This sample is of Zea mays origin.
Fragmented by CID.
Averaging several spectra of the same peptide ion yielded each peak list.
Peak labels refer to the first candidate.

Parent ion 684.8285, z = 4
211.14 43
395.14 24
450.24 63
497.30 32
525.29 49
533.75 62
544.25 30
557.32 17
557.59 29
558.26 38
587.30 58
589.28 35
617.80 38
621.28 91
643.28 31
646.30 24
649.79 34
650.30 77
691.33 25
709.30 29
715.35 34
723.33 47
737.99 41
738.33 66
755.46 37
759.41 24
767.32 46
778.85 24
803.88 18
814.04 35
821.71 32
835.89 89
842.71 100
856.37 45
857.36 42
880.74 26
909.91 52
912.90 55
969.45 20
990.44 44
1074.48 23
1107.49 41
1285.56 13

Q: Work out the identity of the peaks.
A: y4+ 450.24, y5+ +H 587.30, y6+ +Q 715.35, y8+ +M[Oxidation]Q 990.44, y9++ +P 544.25, y11++ +PG 621.28, y12++ +G 649.79, y13++ +F 723.33, y15++ +PQ 835.89, y15+++ 557.59, y19+++ 737.99, y23+++ 842.71, b2+ +PI 211.14, b6+ 525.29, b8+ +PH 759.41, b10++ +C[Carbamidomethyl]F 533.75, b12++ +PQ 646.30, y11-CH4SO++ 589.28, y12-CH4SO++ 617.80, y13-CH4SO++ 691.33, y14-NH3++ 778.85, y15-CH4SO++ 803.88, a6+ 497.30, internal PHC[Carbamidomethyl] 395.14, internal PHC[Carbamidomethyl]FPQ 767.32, y19+++ isotope 738.33

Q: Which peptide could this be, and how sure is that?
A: PISGGIPHC[Carbamidomethyl]FPQFGPGPM[Oxidation]QQHGFAR (confidence 0.99)

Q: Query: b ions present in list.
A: b2, b6, b8, b10 and b12.

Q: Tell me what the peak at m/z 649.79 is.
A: m/z 649.79 is assigned as y12++, that is, the last 12 residues (GPGPMQQHGFAR), charge 2+.

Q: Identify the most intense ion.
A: The ion observed at m/z 842.71 is y23+++. It represents the last 23 residues (SGGIPHCFPQFGPGPMQQHGFAR), charge 3+.